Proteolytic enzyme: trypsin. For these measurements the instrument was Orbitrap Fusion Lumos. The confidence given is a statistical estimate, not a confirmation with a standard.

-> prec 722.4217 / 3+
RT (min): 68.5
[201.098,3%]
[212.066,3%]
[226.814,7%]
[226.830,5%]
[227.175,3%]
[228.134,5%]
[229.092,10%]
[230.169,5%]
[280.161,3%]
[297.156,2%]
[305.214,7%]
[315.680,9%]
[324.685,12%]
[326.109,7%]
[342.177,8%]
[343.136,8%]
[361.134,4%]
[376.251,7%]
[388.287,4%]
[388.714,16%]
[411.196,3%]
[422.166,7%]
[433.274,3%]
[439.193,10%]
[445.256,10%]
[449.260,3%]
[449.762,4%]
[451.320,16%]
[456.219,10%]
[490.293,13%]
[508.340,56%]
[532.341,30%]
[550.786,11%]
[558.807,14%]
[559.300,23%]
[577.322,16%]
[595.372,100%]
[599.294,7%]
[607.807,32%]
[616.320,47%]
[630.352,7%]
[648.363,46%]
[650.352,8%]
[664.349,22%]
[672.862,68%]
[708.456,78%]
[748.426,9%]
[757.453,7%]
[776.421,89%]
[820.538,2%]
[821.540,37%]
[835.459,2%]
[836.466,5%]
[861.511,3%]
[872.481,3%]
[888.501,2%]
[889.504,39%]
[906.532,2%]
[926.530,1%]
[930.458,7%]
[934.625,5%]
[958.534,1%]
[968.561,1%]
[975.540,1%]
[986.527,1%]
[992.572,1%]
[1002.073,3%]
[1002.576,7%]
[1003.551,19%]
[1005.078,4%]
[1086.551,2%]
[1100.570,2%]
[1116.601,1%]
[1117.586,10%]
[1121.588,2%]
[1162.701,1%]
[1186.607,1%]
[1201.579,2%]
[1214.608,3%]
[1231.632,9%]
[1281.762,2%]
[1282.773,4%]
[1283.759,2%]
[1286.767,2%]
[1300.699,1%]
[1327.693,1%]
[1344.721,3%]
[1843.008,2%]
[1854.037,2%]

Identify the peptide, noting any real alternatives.
- [TMTpro]-ANSAQLNNNLLLSGK[TMTpro] 99%

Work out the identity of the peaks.
201.098 -> internal NN-CO, 227.175 -> internal LL, 228.134 -> internal LN, 229.092 -> internal NN, 305.214 -> intact tag, 342.177 -> internal LNN, 343.136 -> internal NNN, 376.251 -> b1+, 451.320 -> y1+, 456.219 -> internal LNNN, 490.293 -> b2+, 508.340 -> y2+, 577.322 -> b3+, 595.372 -> y3+, 630.352 -> b4-H2O+, 648.363 -> b4+, 708.456 -> y4+, 748.426 -> a5+, 776.421 -> b5+, 821.540 -> y5+, 861.511 -> a6+, 872.481 -> b6-NH3+, 889.504 -> b6+, 934.625 -> y6+, 986.527 -> b7-NH3+, 1003.551 -> b7+, 1100.570 -> b8-NH3+, 1117.586 -> b8+, 1162.701 -> y8+, 1214.608 -> b9-NH3+, 1231.632 -> b9+, 1327.693 -> b10-NH3+, 1344.721 -> b10+

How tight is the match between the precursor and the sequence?
That is an error of -1.3 ppm, since the calculated m/z is 722.4226.

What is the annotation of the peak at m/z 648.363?
Identity of m/z 648.363: b4+ - the first 4 residues (ANSA), charge 1+.

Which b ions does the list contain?
b1, b2, b3, b4, b5, b6, b7, b8, b9 and b10.